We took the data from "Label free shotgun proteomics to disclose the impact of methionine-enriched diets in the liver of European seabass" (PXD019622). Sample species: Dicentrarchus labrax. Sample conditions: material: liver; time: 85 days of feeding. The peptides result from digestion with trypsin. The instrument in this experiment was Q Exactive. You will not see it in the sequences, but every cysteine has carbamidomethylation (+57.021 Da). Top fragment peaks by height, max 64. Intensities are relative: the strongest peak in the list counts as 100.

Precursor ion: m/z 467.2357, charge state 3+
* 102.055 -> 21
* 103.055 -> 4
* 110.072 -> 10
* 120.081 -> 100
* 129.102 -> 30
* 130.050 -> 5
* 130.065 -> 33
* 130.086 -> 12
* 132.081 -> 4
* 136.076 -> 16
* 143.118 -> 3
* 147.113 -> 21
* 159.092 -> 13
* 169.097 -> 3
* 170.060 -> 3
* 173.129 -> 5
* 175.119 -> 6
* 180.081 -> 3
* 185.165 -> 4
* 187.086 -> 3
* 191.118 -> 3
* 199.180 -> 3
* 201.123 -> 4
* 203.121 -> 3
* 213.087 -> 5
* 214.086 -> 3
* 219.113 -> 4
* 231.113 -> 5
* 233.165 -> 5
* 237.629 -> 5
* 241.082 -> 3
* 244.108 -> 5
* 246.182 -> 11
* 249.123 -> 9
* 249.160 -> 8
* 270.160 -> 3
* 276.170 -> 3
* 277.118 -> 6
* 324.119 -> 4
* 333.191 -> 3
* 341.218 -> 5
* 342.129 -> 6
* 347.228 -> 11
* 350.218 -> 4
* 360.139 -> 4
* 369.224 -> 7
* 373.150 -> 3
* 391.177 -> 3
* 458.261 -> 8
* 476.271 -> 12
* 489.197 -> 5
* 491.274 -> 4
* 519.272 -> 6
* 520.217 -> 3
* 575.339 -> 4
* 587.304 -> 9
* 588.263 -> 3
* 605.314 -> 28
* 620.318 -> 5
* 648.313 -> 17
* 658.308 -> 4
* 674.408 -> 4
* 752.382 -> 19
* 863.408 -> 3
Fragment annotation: 102.055 imm E, 120.081 imm F, 129.102 y1-H2O, 130.086 y1-NH3, 147.113 y1, 159.092 imm W, 173.129 internal TV-CO, 201.123 internal TV, 244.108 internal GW, 246.182 y2, 249.123 internal EF-CO, 276.170 b2, 277.118 internal EF, 333.191 b3, 342.129 internal EET-H2O, 347.228 y3, 360.139 internal EET, 373.150 internal GWE, 391.177 internal FGW, 458.261 y4-H2O, 476.271 y4, 491.274 a4, 519.272 b4, 520.217 internal FGWE, 587.304 y5-H2O, 605.314 y5, 620.318 a5, 648.313 b5, 752.382 y6, 863.408 y7-H2O
Sequence: KFGWEFEETVK
Confidence: secure, 99%
Molecular formula: C67H94N14O19 | Error: +2.4 ppm | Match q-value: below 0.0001 | Neutral mass: 1398.685 Da | Order taken from the database: K1-F2